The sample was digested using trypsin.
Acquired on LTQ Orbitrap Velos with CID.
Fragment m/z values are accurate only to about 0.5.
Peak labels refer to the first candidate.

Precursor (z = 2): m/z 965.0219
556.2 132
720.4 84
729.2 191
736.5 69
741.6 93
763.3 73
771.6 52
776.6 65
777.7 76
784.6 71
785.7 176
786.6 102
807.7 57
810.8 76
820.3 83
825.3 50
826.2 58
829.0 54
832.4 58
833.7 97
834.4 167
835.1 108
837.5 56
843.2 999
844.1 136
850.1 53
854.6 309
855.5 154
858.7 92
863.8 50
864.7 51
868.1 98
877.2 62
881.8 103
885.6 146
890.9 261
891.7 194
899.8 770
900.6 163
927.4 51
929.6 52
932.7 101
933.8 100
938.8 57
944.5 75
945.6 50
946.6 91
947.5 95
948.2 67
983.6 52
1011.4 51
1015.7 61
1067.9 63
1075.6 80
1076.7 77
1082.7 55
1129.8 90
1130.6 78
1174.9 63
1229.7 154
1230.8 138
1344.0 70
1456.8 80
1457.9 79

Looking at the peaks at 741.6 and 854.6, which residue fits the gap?
The step is 113.0; leucine or isoleucine (L/I) has residue mass 113.1 and matches it.

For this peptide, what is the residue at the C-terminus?
The residue is leucine or isoleucine (L/I).

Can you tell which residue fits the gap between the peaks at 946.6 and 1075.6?
A gap of 129.0 fits glutamate (E), residue mass 129.0.

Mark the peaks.
946.6 -> y8 | 1075.6 -> y9 | 556.2 -> b6 | 741.6 -> b8 | 854.6 -> b9 | 983.6 -> b10 | 1229.7 -> b12 | 1456.8 -> b14 | 729.2 -> b14^2 | 785.7 -> b15^2 | 843.2 -> b16^2 | 899.8 -> b17^2 | 929.6 -> y8-17 | 837.5 -> b9-17 | 855.5 -> b9 isotope | 1230.8 -> b12 isotope | 1457.9 -> b14 isotope

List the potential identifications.
1) GKDAALNAIEM(ox)VNLLDII (high)

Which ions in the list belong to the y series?
y8 and y9.

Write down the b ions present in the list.
b6, b8, b9, b10, b12, b14, b15, b16 and b17.